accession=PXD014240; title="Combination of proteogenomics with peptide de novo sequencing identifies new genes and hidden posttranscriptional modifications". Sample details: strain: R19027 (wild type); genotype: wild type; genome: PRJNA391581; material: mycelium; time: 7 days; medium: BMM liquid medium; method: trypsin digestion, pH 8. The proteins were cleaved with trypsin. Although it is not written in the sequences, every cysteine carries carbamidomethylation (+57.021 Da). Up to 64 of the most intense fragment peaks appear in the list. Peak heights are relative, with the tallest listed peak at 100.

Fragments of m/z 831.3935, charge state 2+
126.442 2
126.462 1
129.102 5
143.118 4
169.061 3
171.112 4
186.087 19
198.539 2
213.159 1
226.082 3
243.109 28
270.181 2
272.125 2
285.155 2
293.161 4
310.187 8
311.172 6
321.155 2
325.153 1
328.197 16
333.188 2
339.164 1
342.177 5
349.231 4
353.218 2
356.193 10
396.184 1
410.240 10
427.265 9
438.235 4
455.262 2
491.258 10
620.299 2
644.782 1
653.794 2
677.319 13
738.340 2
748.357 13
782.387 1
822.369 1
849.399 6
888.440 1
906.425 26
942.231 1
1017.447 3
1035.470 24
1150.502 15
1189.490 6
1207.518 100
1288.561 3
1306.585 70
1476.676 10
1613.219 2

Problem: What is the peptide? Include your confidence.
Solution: GQGIVGDEGTAGEGTSAR
Conf.: 99%

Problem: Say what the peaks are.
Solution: 1207.52: y13, 1306.59: y14, 243.11: b3, 906.43: y10, 1035.47: y11, 186.09: b2, 328.20: a4, 1150.50: y12, 748.36: y8, 677.32: y7, 356.19: b4, 1476.68: y16, 491.26: y5, 427.27: a5, 849.40: y9, 438.24: b5-NH3, 143.12: GI-CO internal, 171.11: GI internal, 226.08: b3-NH3, 169.06: b2-NH3, 455.26: b5, 333.19: y3, 738.34: b8-H2O, 653.79: y14^2+, 620.30: y6, 272.13: VGD internal, 270.18: GIV internal, 339.16: b4-NH3, 213.16: IV internal

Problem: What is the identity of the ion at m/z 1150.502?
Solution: mz=1150.502; ion=y12; description=the last 12 residues (DEGTAGEGTSAR), charge 1+

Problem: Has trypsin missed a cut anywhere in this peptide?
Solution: Missed cleavages: none.

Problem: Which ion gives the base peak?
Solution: m/z 1207.518 corresponds to y13, i.e. the last 13 residues (GDEGTAGEGTSAR), charge 1+.